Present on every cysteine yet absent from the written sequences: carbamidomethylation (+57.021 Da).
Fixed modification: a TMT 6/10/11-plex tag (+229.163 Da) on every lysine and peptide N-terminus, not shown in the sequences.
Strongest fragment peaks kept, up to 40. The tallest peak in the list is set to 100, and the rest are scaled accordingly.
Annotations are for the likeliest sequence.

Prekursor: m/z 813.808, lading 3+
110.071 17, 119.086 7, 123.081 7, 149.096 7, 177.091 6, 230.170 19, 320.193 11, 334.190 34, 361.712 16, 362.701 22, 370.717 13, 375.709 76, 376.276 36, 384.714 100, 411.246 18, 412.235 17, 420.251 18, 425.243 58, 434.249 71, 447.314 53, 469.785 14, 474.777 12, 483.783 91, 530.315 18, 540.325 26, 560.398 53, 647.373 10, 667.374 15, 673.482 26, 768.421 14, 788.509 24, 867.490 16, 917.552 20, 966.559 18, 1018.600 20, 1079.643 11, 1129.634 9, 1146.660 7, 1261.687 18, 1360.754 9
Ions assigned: 376.276 = y1, 447.314 = y2, 560.398 = y3, 673.482 = y4, 788.509 = y5, 917.552 = y6, 1018.600 = y7, 1146.660 = y8, 1261.687 = y9, 1360.754 = y10, 530.315 = b4, 667.374 = b5, 334.190 = b5++, 768.421 = b6, 384.714 = b6++, 867.490 = b7, 434.249 = b7++, 966.559 = b8, 483.783 = b8++, 1079.643 = b9, 540.325 = b9++, 647.373 = b11++, 1129.634 = y8-NH3, 375.709 = b6-H2O++, 425.243 = b7-H2O++, 474.777 = b8-H2O++, 110.071 = H immonium, 230.170 = cleaved tag
Candidate sequences:
1. AATGHTVVLVDQTEDILAK, probability 99%
Molecular formula: C102[13C]8H185N25[15N]2O34 | Matched intensity: 85% | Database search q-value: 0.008 | Order not shown by the fragments: A1-G4

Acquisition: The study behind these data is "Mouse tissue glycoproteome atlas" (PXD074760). Biological source: Mus musculus. Proteolytic enzyme: trypsin. Fragmentation was carried out by HCD, with Orbitrap Exploris 240 as the instrument.